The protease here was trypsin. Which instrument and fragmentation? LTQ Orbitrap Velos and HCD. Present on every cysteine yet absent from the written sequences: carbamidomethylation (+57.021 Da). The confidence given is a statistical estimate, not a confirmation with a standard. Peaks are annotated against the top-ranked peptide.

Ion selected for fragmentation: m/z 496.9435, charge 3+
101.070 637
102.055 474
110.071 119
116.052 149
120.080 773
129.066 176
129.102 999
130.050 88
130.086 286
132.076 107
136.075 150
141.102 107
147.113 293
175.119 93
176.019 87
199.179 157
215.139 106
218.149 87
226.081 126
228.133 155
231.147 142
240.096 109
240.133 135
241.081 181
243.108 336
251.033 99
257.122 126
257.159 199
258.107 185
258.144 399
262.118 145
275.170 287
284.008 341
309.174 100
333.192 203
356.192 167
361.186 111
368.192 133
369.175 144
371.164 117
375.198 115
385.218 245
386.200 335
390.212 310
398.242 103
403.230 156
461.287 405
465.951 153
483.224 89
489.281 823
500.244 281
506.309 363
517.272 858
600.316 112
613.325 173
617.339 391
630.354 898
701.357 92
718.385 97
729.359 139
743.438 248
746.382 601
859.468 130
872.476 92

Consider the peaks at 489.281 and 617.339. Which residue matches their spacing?
The gap comes to 128.058. The residue that fits is glutamine (Q), residue mass 128.059.

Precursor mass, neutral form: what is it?
Neutral mass: 1487.809 Da; formula: (m/z − 1.00728) × 3.

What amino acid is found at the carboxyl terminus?
That is lysine (K).

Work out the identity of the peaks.
147.113 y1
275.170 y2
403.230 y3
517.272 y4
630.354 y5
743.438 y6
872.476 y7
333.192 b3
390.212 b4
489.281 b5
617.339 b6
309.174 b6 2+
746.382 b7
859.468 b8
129.102 y1-H2O
130.086 y1-NH3
257.159 y2-H2O
258.144 y2-NH3
385.218 y3-H2O
386.200 y3-NH3
500.244 y4-NH3
613.325 y5-NH3
600.316 b6-NH3
729.359 b7-NH3
461.287 a5
718.385 a7
228.133 internal VQ
240.096 internal QE-H2O
243.108 internal NQ
257.122 internal QQ
258.107 internal QE
262.118 internal FGG
356.192 internal LNQ
361.186 internal FGGV
371.164 internal NQQ
101.070 immonium Q
102.055 immonium E
120.080 immonium F

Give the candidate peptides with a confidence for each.
KFGGVQELLNQQK [very high]